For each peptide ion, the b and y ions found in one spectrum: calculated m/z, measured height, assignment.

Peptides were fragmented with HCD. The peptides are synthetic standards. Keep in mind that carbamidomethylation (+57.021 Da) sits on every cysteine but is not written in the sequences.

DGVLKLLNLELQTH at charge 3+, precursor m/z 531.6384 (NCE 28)
156.08 <24.99> <y1+>
173.06 <15.50> <b2+>
249.64 <10.07> <y4++>
257.12 <35.50> <y2+>
272.12 <41.21> <b3+>
314.16 <1.59> <y5++>
370.24 <0.89> <b7++>
370.70 <11.28> <y6++>
385.18 <17.31> <y3+>
427.26 <6.68> <b8++>
427.72 <1.95> <y7++>
483.80 <6.13> <b9++>
498.27 <93.02> <y4+>
513.30 <4.12> <b5+>
548.32 <2.32> <b10++>
604.85 <26.27> <y10++>
626.39 <20.02> <b6+>
627.31 <65.62> <y5+>
661.40 <100.00> <y11++>
710.93 <13.40> <y12++>
739.47 <23.97> <b7+>
740.39 <21.61> <y6+>
853.51 <51.37> <b8+>
966.60 <10.38> <b9+>
967.52 <7.12> <y8+>
1080.60 <9.00> <y9+>
1095.64 <4.35> <b10+>
1208.70 <0.94> <y10+>
1208.72 <0.94> <b11+>

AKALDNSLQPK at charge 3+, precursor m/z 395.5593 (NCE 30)
147.11 <15.92> <y1+>
200.14 <15.50> <b2+>
243.16 <0.89> <y4++>
244.17 <100.00> <y2+>
250.15 <2.90> <b5++>
271.18 <7.06> <b3+>
286.67 <0.71> <y5++>
307.17 <0.51> <b6++>
350.68 <1.79> <b7++>
372.22 <16.53> <y3+>
384.26 <7.66> <b4+>
485.31 <22.18> <y4+>
499.29 <14.31> <b5+>
557.32 <0.74> <y10++>
572.34 <18.87> <y5+>
613.33 <6.38> <b6+>
686.38 <3.41> <y6+>
700.36 <4.60> <b7+>
801.41 <0.95> <y7+>

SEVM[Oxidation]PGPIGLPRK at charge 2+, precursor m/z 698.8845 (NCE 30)
147.11 <2.15> <y1+>
217.08 <18.97> <b2+>
303.21 <0.66> <y2+>
316.15 <34.06> <b3+>
390.76 <3.02> <y7++>
400.27 <10.17> <y3+>
419.27 <1.86> <y8++>
463.19 <17.19> <b4+>
467.80 <21.39> <y9++>
513.35 <1.53> <y4+>
541.31 <12.08> <y10++>
570.37 <11.65> <y5+>
590.85 <5.62> <y11++>
617.26 <0.83> <b6+>
655.37 <11.87> <y12++>
683.46 <0.86> <y6+>
780.51 <11.40> <y7+>
837.53 <6.84> <y8+>
934.58 <100.00> <y9+>
997.50 <1.09> <b10+>
1081.62 <6.22> <y10+>
1180.69 <0.68> <y11+>